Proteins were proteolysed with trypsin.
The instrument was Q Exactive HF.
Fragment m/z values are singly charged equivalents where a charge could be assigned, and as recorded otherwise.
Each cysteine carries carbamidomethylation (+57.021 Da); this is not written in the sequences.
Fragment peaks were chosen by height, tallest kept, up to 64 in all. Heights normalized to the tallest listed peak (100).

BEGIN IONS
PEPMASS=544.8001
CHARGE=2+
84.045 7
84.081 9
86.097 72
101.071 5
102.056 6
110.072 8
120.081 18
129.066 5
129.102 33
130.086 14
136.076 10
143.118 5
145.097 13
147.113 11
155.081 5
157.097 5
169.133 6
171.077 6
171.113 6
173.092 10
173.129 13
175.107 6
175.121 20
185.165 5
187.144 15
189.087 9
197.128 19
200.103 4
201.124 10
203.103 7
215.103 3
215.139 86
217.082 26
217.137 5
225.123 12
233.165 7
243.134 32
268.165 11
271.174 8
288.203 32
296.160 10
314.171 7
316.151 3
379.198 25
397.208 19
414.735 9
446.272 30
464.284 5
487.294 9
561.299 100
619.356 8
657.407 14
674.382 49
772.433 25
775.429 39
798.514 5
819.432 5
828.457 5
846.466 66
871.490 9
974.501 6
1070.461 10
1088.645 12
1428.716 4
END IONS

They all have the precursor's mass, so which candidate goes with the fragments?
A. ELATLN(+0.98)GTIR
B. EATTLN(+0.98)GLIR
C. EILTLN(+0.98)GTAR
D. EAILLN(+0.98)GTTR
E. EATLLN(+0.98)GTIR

The answer is ELATLN(+0.98)GTIR, option A. Match counts for b and y ions: 9 for A, 2 for B, 3 for C, 3 for D and 5 for E.

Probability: 0.99
Fragment assignments:
y5	561.299
a2	215.139
immonium L/I	86.097
y8	846.466
y6	674.382
y7	775.429
y2	288.203
b2	243.134
y4	446.272
y1	175.121
b4-H2O	397.208
internal-AT-CO	145.097
b2-H2O	225.123
b3-H2O	296.160
internal-AT	173.092
y8-H2O++	414.735
y2-NH3	271.174
immonium E-H2O	84.045
b3	314.171
a1	102.056
internal-AT-H2O	155.081
y8-H2O	828.457